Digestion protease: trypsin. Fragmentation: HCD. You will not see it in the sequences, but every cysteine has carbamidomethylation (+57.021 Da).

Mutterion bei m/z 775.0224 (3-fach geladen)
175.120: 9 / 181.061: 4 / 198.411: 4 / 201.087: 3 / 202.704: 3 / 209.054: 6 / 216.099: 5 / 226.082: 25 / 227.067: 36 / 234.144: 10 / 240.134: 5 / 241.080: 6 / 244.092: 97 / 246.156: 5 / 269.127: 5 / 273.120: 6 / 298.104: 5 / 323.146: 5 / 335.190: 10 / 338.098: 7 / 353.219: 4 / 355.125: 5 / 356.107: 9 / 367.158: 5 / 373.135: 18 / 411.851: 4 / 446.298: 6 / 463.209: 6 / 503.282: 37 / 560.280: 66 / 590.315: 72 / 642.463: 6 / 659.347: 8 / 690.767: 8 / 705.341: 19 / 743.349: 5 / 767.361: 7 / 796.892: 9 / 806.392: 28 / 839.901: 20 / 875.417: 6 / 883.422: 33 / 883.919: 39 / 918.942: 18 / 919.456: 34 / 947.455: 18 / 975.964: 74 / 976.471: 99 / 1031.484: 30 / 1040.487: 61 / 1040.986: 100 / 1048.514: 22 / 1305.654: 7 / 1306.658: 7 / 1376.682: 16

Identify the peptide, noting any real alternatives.
DQEGGASSSQAEKELTDSPATSK
Conf.: 99%
Other possibilities: none close

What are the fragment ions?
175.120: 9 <?> / 181.061: 4 <?> / 198.411: 4 <?> / 201.087: 3 <internal AE> / 202.704: 3 <?> / 209.054: 6 <?> / 216.099: 5 <a2+> / 226.082: 25 <b2-H2O+> / 227.067: 36 <b2-NH3+> / 234.144: 10 <y2+> / 240.134: 5 <?> / 241.080: 6 <?> / 244.092: 97 <b2+> / 246.156: 5 <?> / 269.127: 5 <?> / 273.120: 6 <internal GGAS> / 298.104: 5 <?> / 323.146: 5 <?> / 335.190: 10 <y3+> / 338.098: 7 <?> / 353.219: 4 <?> / 355.125: 5 <b3-H2O+> / 356.107: 9 <b3-NH3+> / 367.158: 5 <?> / 373.135: 18 <b3+> / 411.851: 4 <?> / 446.298: 6 <?> / 463.209: 6 <?> / 503.282: 37 <y5+> / 560.280: 66 <?> / 590.315: 72 <y6+> / 642.463: 6 <?> / 659.347: 8 <?> / 690.767: 8 <?> / 705.341: 19 <y7+> / 743.349: 5 <?> / 767.361: 7 <?> / 796.892: 9 <?> / 806.392: 28 <y8+> / 839.901: 20 <y16++> / 875.417: 6 <?> / 883.422: 33 <y17++> / 883.919: 39 <y17++ iso1> / 918.942: 18 <y18++> / 919.456: 34 <?> / 947.455: 18 <y19++> / 975.964: 74 <y20++> / 976.471: 99 <y20++ iso1> / 1031.484: 30 <y10-NH3+> / 1040.487: 61 <y21++> / 1040.986: 100 <y21++ iso1> / 1048.514: 22 <y10+> / 1305.654: 7 <y12+> / 1306.658: 7 <y12+ iso1> / 1376.682: 16 <y13+>

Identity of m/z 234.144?
Ion y2+ is the peak at m/z 234.144: the last 2 residues (SK), charge 1+.